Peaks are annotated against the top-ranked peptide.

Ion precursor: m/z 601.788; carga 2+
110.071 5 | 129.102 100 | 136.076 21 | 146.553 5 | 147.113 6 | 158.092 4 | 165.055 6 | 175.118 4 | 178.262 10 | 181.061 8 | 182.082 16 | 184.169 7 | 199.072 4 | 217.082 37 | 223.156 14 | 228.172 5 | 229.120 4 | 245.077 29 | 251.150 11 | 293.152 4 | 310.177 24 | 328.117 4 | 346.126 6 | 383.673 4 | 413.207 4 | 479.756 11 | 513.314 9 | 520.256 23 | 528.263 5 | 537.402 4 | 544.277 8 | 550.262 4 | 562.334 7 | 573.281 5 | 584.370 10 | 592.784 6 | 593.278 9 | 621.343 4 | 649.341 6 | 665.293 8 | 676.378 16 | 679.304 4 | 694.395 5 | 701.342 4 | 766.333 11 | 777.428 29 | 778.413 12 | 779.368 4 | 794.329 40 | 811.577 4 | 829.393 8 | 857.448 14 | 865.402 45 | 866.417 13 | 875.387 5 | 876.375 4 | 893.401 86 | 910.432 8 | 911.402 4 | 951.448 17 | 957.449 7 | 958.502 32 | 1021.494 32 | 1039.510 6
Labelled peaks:
136.076 immonium Y
182.082 y1+
217.082 a2+
228.172 int VK
229.120 int EV
245.077 b2+
293.152 y2-NH3+
310.177 y2+
328.117 b3-H2O+
346.126 b3+
479.756 y7++
513.314 int REVK
544.277 y8++
550.262 int ETYR
592.784 parent-H2O++
593.278 parent-NH3++
665.293 b5+
676.378 y5-H2O+
694.395 y5+
766.333 a6+
794.329 b6+
857.448 y6+
865.402 a7+
875.387 b7-H2O+
876.375 b7-NH3+
893.401 b7+
958.502 y7+
1021.494 b8+
Best hit: DETYREVKY - 99%
Formula: C53H79N13O19
Intensity explained: 57%
Bond coverage: 8 of 8
Source protein: Protein unc-93 homolog B1 (UNC93B1, Q9H1C4)
Precursor neutral mass: 1201.561 Da
Stretches of unproven order: none

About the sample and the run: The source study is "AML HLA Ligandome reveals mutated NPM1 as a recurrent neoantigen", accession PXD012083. Sample species: Homo sapiens. These are peptides measured without any protease digest. Dissociation method: HCD.